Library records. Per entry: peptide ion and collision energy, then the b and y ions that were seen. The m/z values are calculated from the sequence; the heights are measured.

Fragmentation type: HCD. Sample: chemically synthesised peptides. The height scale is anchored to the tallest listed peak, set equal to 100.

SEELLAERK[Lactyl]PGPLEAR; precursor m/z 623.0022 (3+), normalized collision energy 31
175.119  19 y1
217.082  87 b2
246.156  16 y2
293.171  5 y5^2
346.124  53 b3
370.208  12 y7^2
375.199  5 y3
459.209  17 b4
488.283  3 y4
548.317  15 y9^2
572.293  2 b5
585.336  10 y5
612.838  24 y10^2
613.325  15 b10^2
641.836  1 b11^2
642.357  11 y6
648.357  97 y11^2
704.899  100 y12^2
739.410  24 y7
761.441  55 y13^2
772.372  3 b7
825.962  82 y14^2
890.484  4 y15^2
928.473  1 b8
939.526  2 y8
1128.589  3 b9
1282.664  1 b11

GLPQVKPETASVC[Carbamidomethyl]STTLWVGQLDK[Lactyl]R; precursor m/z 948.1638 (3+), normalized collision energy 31
171.113  9 b2
175.119  44 y1
268.166  9 b3
302.177  24 y4^2
312.197  1 b6^2
375.235  44 y2
396.224  4 b4
444.251  6 y7^2
475.769  1 b9^2
490.262  11 y3
495.293  6 b5
537.291  14 y8^2
603.346  18 y4
694.880  2 y11^2
731.405  12 y5
738.396  2 y12^2
788.426  100 y6
828.917  1 b16^2
849.483  1 b8
887.495  76 y7
946.980  3 y16^2
1021.568  5 b10
1073.574  89 y8
1108.600  5 b11
1186.658  15 y9
1207.668  11 b12
1287.706  6 y10
1288.163  39 y22^2
1388.753  7 y11
1475.785  1 y12

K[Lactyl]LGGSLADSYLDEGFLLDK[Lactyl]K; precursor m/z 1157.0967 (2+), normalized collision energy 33
147.113  11 y1
314.207  37 b2
347.229  100 y2
371.229  41 b3
428.250  14 b4
462.256  56 y3
515.282  15 b5
575.340  42 y4
688.424  36 y5
699.404  6 b7
814.430  7 b8
835.492  16 y6
892.514  39 y7
1021.556  31 y8
1064.526  4 b10
1136.583  38 y9
1249.667  24 y10
1412.731  18 y11
1499.763  28 y12
1614.790  18 y13
1685.827  21 y14
1798.911  5 y15
1999.986  8 y18

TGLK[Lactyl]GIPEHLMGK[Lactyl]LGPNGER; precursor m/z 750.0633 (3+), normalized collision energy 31
175.119  100 y1
238.117  8 y4^2
272.160  43 b3
361.183  3 y3
371.696  8 y7^2
472.277  21 b4
500.265  2 y9^2
503.272  6 b9^2
529.298  6 b5
572.279  20 y5
622.327  7 y11^2
625.334  3 b11^2
629.300  24 y6
690.856  6 y12^2
739.435  1 b7
742.384  27 y7
803.904  87 y14^2
810.445  3 b14^2
868.477  2 b8
888.957  21 y16^2
942.500  29 y8
989.015  10 y17^2
999.522  14 y9
1045.557  62 y18^2
1074.068  3 y19^2
1130.562  33 y10
1243.646  11 y11
1380.705  4 y12
1619.883  1 b14

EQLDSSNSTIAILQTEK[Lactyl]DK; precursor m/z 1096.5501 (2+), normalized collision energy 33
147.113  9 y1
258.108  42 b2
262.140  14 y2
371.193  7 b3
462.256  38 y3
573.251  10 b5
591.298  18 y4
692.346  48 y5
820.405  30 y6
933.489  100 y7
1046.573  33 y8
1117.610  75 y9
1230.694  21 y10
1331.742  17 y11
1418.774  15 y12
1532.817  12 y13
1619.849  17 y14
1706.881  7 y15

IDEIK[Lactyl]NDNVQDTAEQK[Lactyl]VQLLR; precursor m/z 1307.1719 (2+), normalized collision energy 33
175.119  60 y1
229.118  32 b2
288.203  15 y2
358.161  77 b3
401.287  23 y3
471.245  23 b4
529.346  50 y4
628.414  56 y5
828.530  37 y6
956.589  46 y7
1072.053  19 y17^2
1085.631  42 y8
1113.542  18 b9
1156.668  44 y9
1257.716  62 y10
1372.743  57 y11
1500.802  100 y12
1599.870  37 y13
1713.913  23 y14
1828.940  25 y15